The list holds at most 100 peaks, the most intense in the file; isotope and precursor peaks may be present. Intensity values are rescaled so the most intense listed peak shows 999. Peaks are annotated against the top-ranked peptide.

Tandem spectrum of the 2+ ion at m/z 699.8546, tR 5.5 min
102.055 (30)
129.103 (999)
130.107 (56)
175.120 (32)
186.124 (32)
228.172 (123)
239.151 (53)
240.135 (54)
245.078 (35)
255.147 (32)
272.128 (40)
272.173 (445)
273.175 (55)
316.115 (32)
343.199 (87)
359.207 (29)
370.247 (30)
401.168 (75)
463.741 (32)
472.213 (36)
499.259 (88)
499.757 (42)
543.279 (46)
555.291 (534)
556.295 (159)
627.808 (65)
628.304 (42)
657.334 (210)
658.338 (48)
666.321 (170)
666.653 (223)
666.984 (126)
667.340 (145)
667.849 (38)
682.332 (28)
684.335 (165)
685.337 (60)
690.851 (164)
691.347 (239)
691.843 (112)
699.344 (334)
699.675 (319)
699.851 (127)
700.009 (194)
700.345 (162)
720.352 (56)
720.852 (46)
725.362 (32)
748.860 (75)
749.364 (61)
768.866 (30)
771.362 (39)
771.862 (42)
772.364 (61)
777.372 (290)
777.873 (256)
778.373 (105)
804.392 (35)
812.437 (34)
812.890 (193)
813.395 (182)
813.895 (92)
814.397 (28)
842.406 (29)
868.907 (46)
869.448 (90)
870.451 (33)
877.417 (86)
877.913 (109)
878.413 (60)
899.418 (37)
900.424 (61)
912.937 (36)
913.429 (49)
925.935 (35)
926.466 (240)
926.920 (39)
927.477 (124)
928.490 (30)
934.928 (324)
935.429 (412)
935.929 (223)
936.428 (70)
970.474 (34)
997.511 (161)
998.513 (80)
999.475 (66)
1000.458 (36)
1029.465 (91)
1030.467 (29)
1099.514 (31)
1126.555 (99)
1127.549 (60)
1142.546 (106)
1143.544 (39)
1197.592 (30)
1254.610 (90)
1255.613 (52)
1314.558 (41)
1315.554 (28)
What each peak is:
102.06 → imm(E)
175.12 → y1
239.15 → b2-H2O
240.14 → b2-NH3
359.21 → y3
370.25 → b3
463.74 → b8++
657.33 → y6
658.34 → y6 iso1
690.85 → p-H2O++
691.35 → p-NH3++
691.84 → p-NH3++ iso1
699.85 → p++
725.36 → b6-NH3
772.36 → y7
900.42 → y8
926.47 → b8
927.48 → b8 iso1
1029.47 → y9
1030.47 → y9 iso1
1142.55 → y10
1143.54 → y10 iso1
Proposed peptides:
1) QKIEQDPSNPSR, probability 95%
Modified residues: none
Theoretical neutral mass: 1397.6899 Da
Error: +3.4 ppm
Matched intensity: 18%
Protein: Stage 0 sporulation protein A homolog (DEACI_0177, A0A8S0XCW3)
Neutral mass: 1397.695 Da
Stretches of unproven order: Q1-K2, P7-S8, P10-S11
Probable second peptide in the scan: VKDEAGGGQGAEAGGKEPGEPR, 3+, precursor 699.34. Ions: b2 228.17, y2 272.17, b3 343.20, b5 543.28, y5 555.29, y6 684.34, b9 842.41, y8 869.45, y10 997.51, b12 1099.51, y11 1126.56, y12 1197.59, y13 1254.61

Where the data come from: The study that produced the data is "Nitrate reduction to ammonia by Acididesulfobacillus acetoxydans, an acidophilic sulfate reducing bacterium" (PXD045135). Sample: Acididesulfobacillus acetoxydans. Conditions of this sample: strain: DSM 29876; material: cells; medium: anoxic basal medium with glycerol and yeast extract; time: mid-exponential phase; treatment: nitrate as electron acceptor (20 mM nitrate). Proteins were cut into peptides with trypsin. Instrument: Orbitrap Exploris 480; fragmentation: HCD.